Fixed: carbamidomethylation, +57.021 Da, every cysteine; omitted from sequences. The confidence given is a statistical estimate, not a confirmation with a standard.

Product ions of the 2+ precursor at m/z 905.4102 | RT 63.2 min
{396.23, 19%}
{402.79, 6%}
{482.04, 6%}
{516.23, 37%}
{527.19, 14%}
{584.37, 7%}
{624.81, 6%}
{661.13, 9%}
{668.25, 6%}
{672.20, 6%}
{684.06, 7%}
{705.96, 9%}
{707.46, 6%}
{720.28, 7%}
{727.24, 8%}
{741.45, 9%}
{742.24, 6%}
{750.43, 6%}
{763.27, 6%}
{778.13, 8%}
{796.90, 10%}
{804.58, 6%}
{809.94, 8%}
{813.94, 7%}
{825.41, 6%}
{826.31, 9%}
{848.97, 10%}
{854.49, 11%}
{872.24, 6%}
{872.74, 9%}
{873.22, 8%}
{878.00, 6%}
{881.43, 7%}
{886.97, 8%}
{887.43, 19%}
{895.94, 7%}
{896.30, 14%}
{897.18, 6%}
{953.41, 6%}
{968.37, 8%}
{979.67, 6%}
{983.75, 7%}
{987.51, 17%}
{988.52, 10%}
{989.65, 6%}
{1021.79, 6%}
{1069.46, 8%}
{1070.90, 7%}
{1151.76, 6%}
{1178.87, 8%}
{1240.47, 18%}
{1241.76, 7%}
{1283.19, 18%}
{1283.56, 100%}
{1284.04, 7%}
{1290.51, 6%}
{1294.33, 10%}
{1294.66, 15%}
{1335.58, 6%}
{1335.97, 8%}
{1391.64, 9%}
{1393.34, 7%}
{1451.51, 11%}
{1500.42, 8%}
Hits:
1. EGVQLPGSADDGPAPEDR 90%
Mods: none | Chemical formula: C74H116N22O31 | Share of listed intensity explained: 35% | Protein's organism: Prymnesium parvum
Marked peaks:
516.23 → y4
741.45 → y7
1283.56 → y13
527.19 → b5
1069.46 → b11
1294.66 → b14
1391.64 → b15
953.41 → y9-H2O
396.23 → b4-H2O
750.43 → b8-H2O
896.30 → p-H2O²⁺

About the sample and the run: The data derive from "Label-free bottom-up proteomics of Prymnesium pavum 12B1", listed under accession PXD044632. Taxon: Prymnesium parvum. Sample conditions: strain: 12B1; material: lyophilized cell pellet; extract: tryptic peptides (urea/SDS lysate). Protease for the digest: trypsin. Mass spectrometer Orbitrap Fusion, fragmentation CID. Fragment masses are of low resolution, good to about 0.5 m/z.